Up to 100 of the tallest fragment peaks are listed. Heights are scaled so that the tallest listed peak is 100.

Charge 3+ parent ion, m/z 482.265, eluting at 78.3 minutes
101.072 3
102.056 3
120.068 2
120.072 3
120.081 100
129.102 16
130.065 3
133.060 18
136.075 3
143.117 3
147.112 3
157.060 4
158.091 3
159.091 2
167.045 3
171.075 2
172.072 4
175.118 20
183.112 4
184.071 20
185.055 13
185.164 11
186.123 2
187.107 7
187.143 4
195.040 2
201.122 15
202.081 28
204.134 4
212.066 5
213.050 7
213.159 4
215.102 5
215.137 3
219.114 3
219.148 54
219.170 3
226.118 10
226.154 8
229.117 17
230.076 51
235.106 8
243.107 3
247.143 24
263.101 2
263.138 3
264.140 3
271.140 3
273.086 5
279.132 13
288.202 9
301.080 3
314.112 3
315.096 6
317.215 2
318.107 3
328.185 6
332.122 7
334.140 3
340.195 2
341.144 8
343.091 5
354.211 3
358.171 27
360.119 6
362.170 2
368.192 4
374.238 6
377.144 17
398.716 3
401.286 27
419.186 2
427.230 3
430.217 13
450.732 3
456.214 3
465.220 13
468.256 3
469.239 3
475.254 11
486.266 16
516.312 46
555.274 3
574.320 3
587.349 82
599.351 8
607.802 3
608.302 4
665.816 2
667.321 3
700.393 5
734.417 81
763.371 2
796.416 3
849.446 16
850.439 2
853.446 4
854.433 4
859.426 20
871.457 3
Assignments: 133.060 [y1 +N]; 358.171 [y3 +PQ]; 486.266 [y4 +K]; 599.351 [y5 +L]; 700.393 [y6 +T]; 871.457 [y8 +GN]; 247.143 [b2 +FV]; 475.254 [b4 +ID]; 574.320 [b5 +V]; 243.107 [y2-18]; 341.144 [y3-17]; 468.256 [y4-18]; 469.239 [y4-17]; 398.716 [y7-18^2+]; 853.446 [y8-18]; 854.433 [y8-17]; 427.230 [y8-18^2+]; 219.148 [a2]; 271.140 [int VGN]; 328.185 [int VID]; 354.211 [int KPQ]; 101.072 [Q immonium]; 120.081 [F immonium]
Assignment: FVIDVGNTLKPQN
Probability: 0.99
Mods: none
Formula: C65H105N17O20
Calculated monoisotopic mass: 1443.7722 Da
Matched intensity: 30%
Bonds covered: 8 of 12
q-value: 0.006
Neutral mass: 1443.773 Da
Residues whose order the peaks leave open: F1-V2, I3-D4, G6-N7, P11-Q12
Likely also present: NDFADLLR (2+), giving 175.118 [y1]; 230.076 [b2]; 288.202 [y2]; 377.144 [b3]; 401.286 [y3]; 516.312 [y4]; 587.349 [y5]; 734.417 [y6]; 849.446 [y7]

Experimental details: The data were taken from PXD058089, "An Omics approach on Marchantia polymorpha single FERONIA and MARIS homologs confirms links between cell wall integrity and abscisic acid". The sample derives from Marchantia polymorpha. Sample conditions: run type: fraction series; material: thallus with rhizoids; pooled conditions: Tak-1, Tak-2, Mpfer-1, Mpmri-1; extract: strong cation exchange fractionation; fraction: SCX fraction 5. Protein digestion was performed with trypsin. Recorded with HCD fragmentation (instrument: Q Exactive Plus).